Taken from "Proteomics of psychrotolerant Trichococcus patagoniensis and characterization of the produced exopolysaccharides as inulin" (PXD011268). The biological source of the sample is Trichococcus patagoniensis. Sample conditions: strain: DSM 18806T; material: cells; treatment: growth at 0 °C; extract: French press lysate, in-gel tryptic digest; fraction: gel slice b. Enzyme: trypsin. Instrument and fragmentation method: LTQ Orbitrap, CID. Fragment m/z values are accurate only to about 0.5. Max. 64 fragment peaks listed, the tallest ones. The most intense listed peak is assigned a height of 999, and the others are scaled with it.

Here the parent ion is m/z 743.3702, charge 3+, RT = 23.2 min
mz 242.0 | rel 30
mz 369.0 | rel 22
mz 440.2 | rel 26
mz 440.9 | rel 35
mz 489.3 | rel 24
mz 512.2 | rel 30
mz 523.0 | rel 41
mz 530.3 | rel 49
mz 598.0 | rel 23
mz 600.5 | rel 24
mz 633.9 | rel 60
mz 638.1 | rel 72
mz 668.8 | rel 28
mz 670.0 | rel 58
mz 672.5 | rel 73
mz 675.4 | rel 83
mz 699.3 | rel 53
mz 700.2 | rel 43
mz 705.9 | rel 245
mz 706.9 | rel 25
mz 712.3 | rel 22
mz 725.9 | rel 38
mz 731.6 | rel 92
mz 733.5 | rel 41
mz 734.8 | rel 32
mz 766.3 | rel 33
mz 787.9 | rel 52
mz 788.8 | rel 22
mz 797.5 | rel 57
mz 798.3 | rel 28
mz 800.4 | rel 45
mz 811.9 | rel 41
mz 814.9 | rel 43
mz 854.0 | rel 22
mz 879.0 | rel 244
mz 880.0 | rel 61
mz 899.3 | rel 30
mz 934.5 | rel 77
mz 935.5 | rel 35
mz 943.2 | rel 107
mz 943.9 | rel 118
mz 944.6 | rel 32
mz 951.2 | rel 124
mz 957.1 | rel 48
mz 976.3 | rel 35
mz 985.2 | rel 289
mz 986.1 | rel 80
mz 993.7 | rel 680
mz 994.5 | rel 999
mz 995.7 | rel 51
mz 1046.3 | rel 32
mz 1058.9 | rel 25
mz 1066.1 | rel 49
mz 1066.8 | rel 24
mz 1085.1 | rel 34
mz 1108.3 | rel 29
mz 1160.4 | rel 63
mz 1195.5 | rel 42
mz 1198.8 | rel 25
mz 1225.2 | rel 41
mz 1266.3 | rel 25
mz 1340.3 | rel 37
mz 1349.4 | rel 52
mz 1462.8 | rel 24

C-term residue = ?
Arginine, symbol R.

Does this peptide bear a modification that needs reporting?
Modifications to report: none.

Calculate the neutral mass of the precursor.
Neutral mass = 3 × (m/z − 1.00728) = 2227.089 Da.

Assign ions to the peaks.
y4 (523.0), y5 +D (638.1), y6 +K (766.3), y8 +DL (994.5), y9 +N (1108.3), y13^2 (797.5), y14^2 +Y (879.0), y15^2 +E (943.9), y16^2 +T (993.7), y17^3 +K (705.9), b2 +IK (242.0), b11 (1349.4), b11^2 (675.4), b12^2 +L (731.6), y8-18 (976.3), y16-17^2 or y16-18^2 (985.2), y8 M+1 (995.7)

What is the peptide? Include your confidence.
IKTEYEEQVNDLKDGYQR
Posterior probability: 99%

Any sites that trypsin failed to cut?
2, after K2 and K13.

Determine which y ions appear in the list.
y4, y5, y6, y8, y9, y13, y14, y15, y16 and y17.

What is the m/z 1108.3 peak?
The peak at m/z 1108.3 belongs to y9, i.e. the last 9 residues (NDLKDGYQR), charge 1+.

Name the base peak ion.
The identity of the m/z 994.5 peak is y8: the last 8 residues (DLKDGYQR), charge 1+.